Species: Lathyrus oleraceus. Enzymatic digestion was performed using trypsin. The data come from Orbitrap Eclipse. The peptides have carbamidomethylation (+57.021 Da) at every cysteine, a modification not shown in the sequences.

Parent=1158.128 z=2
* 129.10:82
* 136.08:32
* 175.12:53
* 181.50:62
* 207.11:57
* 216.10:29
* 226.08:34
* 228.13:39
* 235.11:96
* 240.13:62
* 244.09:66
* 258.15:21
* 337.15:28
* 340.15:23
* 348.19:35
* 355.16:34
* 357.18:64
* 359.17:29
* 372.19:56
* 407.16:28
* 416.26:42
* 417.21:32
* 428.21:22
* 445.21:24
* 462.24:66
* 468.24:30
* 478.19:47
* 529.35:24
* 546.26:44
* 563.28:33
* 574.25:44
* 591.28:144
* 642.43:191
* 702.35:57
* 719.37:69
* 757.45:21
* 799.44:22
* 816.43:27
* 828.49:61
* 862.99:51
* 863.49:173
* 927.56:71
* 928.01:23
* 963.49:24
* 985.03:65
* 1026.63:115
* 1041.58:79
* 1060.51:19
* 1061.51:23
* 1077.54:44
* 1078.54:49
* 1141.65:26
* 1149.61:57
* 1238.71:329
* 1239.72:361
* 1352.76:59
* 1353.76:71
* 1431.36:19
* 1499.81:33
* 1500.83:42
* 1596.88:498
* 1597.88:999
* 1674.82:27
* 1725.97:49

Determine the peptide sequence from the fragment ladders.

Precursor m/z 1158.128, charge 2+, neutral mass 2314.241 Da.

From the C-terminus, the y series, with water plus one proton (19.018) as its origin:
y1 175.12: +156.10 = R
y3 416.26: +241.14 = possibly L/I + Q
y4 529.35: +113.09 = L/I
y5 642.43: +113.08 = L/I
y6 757.45: +115.02 = D
y7 828.49: +71.04 = A
y8 927.56: +99.07 = V
y9 1026.63: +99.07 = V
y10 1141.65: +115.02 = D
y11 1238.71: +97.06 = P
y12 1352.76: +114.05 = N
y13 1499.81: +147.05 = F
y14 1596.88: +97.07 = P
Gap between the last y ion and the whole peptide (MH+): 718.37 = a gap that this step does not resolve

b-ion ladder, read starting at the N-terminus, from a single proton (1.007):
b2 235.11: +234.10 = possibly A + Y, or F + S, or H + P
b3 348.19: +113.08 = L/I
b4 462.24: +114.05 = N
b5 591.28: +129.04 = E
b6 719.37: +128.09 = K
b7 816.43: +97.06 = P
b8 963.49: +147.06 = F
b9 1077.54: +114.05 = N

Sequence with mass gaps: [234.10]LNEKPFNPDVVADLL[241.14]R. I and L are not distinguished.

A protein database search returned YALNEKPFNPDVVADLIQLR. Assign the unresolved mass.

234.10 = YA (calculated 234.100)
241.14 = QL (calculated 241.143)
Peptide mass: 2314.232 Da (calculated).

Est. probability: 99%
Interpreted peaks: 1596.88 = y14, 1239.72 = y11 M+1, 1238.71 = y11, 642.43 = y5, 591.28 = b5, 1026.63 = y9, 235.11 = b2, 1353.76 = y12 M+1, 927.56 = y8, 719.37 = b6, 462.24 = b4, 244.09 = int. NE, 357.18 = int. LNE, 240.13 = int. EK-H2O, 828.49 = y7, 1352.76 = y12, 702.35 = b6-NH3, 1149.61 = precursor-NH3^2+, 207.11 = a2, 372.19 = int. NEK, 175.12 = y1, 862.99 = y15^2+, 1078.54 = b9 M+1, 1077.54 = b9, 574.25 = b5-NH3, 416.26 = y3, 228.13 = int. LN, 348.19 = b3, 226.08 = int. NE-H2O, 1499.81 = y13, 563.28 = a5, 136.08 = imm Y, 216.10 = int. NE-CO, 359.17 = int. PFN, 816.43 = b7, 1141.65 = y10, 529.35 = y4, 963.49 = b8, 445.21 = b4-NH3, 1061.51 = b9-NH3 M+1, 428.21 = int. ALNE, 258.15 = int. EK, 757.45 = y6, 1060.51 = b9-NH3